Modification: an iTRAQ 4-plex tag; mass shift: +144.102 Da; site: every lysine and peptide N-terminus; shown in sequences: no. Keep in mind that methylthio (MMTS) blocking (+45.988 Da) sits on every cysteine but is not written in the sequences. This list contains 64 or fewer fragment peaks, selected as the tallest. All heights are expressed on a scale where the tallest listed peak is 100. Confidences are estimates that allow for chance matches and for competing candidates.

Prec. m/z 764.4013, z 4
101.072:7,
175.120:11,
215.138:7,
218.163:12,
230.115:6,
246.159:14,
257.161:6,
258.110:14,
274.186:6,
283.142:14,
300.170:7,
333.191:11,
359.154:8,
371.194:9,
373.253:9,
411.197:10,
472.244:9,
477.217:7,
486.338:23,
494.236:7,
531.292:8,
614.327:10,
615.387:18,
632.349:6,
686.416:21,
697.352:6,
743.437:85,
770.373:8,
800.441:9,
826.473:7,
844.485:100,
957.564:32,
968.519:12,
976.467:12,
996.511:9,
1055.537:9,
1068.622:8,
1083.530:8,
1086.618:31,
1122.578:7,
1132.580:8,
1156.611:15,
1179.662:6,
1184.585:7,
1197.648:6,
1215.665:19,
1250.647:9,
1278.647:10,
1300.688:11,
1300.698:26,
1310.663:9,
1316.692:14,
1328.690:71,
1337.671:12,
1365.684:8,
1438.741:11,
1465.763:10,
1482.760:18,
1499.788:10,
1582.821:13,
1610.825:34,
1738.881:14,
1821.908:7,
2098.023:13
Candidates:
1) TSPTTTQDRPVPGQQTEELTGAEIVVR (almost certain)
Mods: only the fixed ones | Elemental formula: C126[13C]3H216N37[15N]O47 | Theoretical neutral mass: 3053.5751 Da | Intensity explained: 80% | Protein's organism: Acidithiobacillus ferrooxidans | Neutral mass: 3053.576 Da | Residues whose order the peaks leave open: P3-T4, T6-D8, P10-V11, P12-G13
Peak labels: 844.485 y8 | 743.437 y7 | 1328.690 b11 | 1610.825 b14 | 957.564 y9 | 1086.618 y10 | 1300.698 a11 | 486.338 y4 | 686.416 y6 | 1215.665 y11 | 1482.760 b13 | 615.387 y5 | 1316.692 y12 | 246.159 b1 | 1738.881 b15 | 258.110 internal-GAE | 283.142 internal-PGQ | 2098.023 b18 | 1582.821 a14 | 218.163 a1 | 976.467 b8 | 333.191 b2 | 175.120 y1 | 411.197 internal-PGQQ | 614.327 b5-H2O | 1465.763 b13-NH3 | 373.253 y3 | 371.194 internal-GAEI | 1310.663 b11-H2O | 1068.622 y10-H2O | 359.154 internal-QTE | 1132.580 b9 | 531.292 b4 | 826.473 y8-H2O | 101.072 immonium Q | 1821.908 b16-H2O | 215.138 internal-LT | 230.115 internal-TQ | 1197.648 y11-H2O | 632.349 b5 | 274.186 y2 | 257.161 y2-NH3

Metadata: The analysed material came from Acidithiobacillus ferrooxidans ATCC 53993. The sample: strain: ATCC 53993; material: cells; itraq mix: control (114), adapted to 100 mM CdSO4 (115), 60 min shock in 75 mM CdSO4 (116). Enzymatic digestion was performed using trypsin. Acquisition was done on TripleTOF 5600.